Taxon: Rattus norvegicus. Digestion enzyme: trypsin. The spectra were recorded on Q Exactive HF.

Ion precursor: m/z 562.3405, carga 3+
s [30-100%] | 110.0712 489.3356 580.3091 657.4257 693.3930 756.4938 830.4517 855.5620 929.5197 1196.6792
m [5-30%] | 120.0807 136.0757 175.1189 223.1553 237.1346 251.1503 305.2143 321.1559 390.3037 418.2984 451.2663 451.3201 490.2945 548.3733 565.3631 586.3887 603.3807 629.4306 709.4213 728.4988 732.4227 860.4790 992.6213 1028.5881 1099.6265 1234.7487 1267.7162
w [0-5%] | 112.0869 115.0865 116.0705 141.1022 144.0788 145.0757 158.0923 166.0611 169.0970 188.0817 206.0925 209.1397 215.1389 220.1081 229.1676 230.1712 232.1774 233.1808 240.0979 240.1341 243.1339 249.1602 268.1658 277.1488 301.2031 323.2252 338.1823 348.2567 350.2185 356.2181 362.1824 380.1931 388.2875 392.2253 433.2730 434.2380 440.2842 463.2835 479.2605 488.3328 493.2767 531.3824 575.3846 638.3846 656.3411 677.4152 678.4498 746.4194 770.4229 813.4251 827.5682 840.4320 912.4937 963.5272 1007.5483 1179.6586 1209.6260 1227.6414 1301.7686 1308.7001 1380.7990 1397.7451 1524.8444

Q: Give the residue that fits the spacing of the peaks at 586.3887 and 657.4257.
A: The spacing of 71.0370 matches alanine (A), whose residue mass is 71.0371.

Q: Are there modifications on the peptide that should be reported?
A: Yes: a TMTpro tag on the N-terminus.

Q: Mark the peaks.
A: y1 175.1189, y2 338.1823, y3 451.2663, y4 580.3091, y5 693.3930, y6 830.4517, y7 929.5197, y8 1028.5881, y9 1099.6265, y10 1196.6792, y11 1267.7162, b1 418.2984, b2 489.3356, b3 586.3887, b4 657.4257, b5 756.4938, b6 855.5620, b7 992.6213, b9 1234.7487, y1-NH3 158.0923, y2-NH3 321.1559, y3-NH3 434.2380, y6-NH3 813.4251, y7-NH3 912.4937, y10-NH3 1179.6586, a1 390.3037, a4 629.4306, a5 728.4988, a6 827.5682, AP-CO internal 141.1022, AP internal 169.0970, VH-CO internal 209.1397, IE-CO internal 215.1389, HI-CO internal 223.1553, VH internal 237.1346, APA internal 240.1341, IE internal 243.1339, HI internal 251.1503, PAV internal 268.1658, VHI internal 350.2185, IEL internal 356.2181, HIE-H2O internal 362.1824, HIE internal 380.1931, VHIE internal 479.2605, HIEL internal 493.2767, imm(H) 110.0712, imm(R-NH3) 112.0869, imm(Y) 136.0757, whole tag 305.2143

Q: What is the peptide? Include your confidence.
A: [TMTpro]-IAPAVVHIELYR
Conf.: 99%